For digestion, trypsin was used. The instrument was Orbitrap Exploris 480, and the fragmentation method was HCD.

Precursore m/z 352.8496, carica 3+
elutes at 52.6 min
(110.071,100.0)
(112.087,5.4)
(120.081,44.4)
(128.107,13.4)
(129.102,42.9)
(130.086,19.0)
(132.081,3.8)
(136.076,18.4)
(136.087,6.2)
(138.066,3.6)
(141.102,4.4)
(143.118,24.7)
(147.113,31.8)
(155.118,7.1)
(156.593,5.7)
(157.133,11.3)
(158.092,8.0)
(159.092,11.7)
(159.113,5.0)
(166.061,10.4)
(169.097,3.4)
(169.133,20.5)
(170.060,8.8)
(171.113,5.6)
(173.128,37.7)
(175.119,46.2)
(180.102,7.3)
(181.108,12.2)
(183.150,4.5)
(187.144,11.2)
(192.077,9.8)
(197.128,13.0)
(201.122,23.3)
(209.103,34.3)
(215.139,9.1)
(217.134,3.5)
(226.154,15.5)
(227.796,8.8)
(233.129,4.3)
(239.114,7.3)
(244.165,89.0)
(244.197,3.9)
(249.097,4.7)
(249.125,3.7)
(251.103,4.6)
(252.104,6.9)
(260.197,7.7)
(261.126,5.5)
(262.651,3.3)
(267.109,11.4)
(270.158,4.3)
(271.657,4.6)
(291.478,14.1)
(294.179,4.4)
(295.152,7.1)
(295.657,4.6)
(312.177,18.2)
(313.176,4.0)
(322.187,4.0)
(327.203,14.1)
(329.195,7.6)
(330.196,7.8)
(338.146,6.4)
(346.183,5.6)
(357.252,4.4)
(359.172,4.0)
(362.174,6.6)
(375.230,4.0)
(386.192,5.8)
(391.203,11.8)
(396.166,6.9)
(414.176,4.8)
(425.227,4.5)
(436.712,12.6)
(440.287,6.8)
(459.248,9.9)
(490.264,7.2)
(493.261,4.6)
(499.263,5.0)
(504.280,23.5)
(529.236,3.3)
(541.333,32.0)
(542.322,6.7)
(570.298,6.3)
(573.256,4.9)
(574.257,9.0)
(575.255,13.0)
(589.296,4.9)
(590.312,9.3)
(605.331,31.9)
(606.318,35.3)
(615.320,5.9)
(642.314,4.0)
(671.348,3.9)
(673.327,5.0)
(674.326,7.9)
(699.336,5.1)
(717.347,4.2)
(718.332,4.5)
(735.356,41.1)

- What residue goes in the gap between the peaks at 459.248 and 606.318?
  A gap of 147.070 fits phenylalanine (F), residue mass 147.068.

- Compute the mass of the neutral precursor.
  Neutral mass = 3 × (m/z − 1.00728) = 1055.527 Da.

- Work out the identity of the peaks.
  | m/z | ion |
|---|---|
| 175.119 | y1 |
| 312.177 | y2 |
| 156.593 | y2++ |
| 459.248 | y3 |
| 606.318 | y4 |
| 735.356 | y5 |
| 436.712 | y6++ |
| 291.478 | y6+++ |
| 322.187 | b3 |
| 158.092 | y1-NH3 |
| 295.152 | y2-NH3 |
| 589.296 | y4-NH3 |
| 717.347 | y5-H2O |
| 718.332 | y5-NH3 |
| 359.172 | y5-H2O++ |
| 157.133 | a2 |
| 338.146 | int(AHE) |
| 396.166 | int(HEF-H2O) |
| 414.176 | int(HEF) |
| 110.071 | imm H |
| 112.087 | imm R-NH3 |
| 120.081 | imm F |

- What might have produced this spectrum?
  LAHEFFHR
How sure: secure, 99%
Could also be: none